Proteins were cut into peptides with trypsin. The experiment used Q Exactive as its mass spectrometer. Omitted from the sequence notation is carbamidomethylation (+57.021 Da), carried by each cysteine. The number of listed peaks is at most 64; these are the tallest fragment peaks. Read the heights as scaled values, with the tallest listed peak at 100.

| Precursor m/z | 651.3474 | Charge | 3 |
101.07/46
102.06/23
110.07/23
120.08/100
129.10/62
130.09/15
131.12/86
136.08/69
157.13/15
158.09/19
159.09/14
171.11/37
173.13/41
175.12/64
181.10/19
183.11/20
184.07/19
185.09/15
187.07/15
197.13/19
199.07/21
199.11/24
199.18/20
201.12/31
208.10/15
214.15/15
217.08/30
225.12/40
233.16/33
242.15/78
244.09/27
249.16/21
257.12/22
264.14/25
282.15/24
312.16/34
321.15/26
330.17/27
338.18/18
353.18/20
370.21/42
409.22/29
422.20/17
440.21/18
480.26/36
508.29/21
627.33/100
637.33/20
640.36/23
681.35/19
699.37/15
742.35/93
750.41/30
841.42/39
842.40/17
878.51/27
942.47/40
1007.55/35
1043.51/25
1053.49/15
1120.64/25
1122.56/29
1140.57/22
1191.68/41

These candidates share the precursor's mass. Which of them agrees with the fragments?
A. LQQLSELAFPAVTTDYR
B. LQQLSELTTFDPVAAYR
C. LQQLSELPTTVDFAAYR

Answer: C
Matched b and y ions: 7 for A, 9 for B and 13 for C.

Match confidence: good, 90%
Peak identities:
m/z 175.12: y(1) +R
m/z 338.18: y(2) +Y
m/z 409.22: y(3) +A
m/z 480.26: y(4) +A
m/z 627.33: y(5) +F
m/z 742.35: y(6) +D
m/z 841.42: y(7) +V
m/z 942.47: y(8) +T
m/z 1043.51: y(9) +T
m/z 1140.57: y(10) +P
m/z 242.15: b(2) +LQ
m/z 370.21: b(3) +Q
m/z 699.37: b(6) +LSE
m/z 158.09: y(1)-NH3
m/z 321.15: y(2)-NH3
m/z 1122.56: y(10)-H2O
m/z 225.12: b(2)-NH3
m/z 353.18: b(3)-NH3
m/z 681.35: b(6)-H2O
m/z 214.15: a(2)
m/z 171.11: int. PT-CO
m/z 173.13: int. LS-CO
m/z 181.10: int. PT-H2O
m/z 183.11: int. LS-H2O
m/z 199.07: int. SE-H2O
m/z 199.11: int. PT
m/z 201.12: int. LS
m/z 217.08: int. SE
m/z 257.12: int. QQ
m/z 312.16: int. LSE-H2O
m/z 330.17: int. LSE
m/z 101.07: imm Q
m/z 102.06: imm E
m/z 120.08: imm F
m/z 136.08: imm Y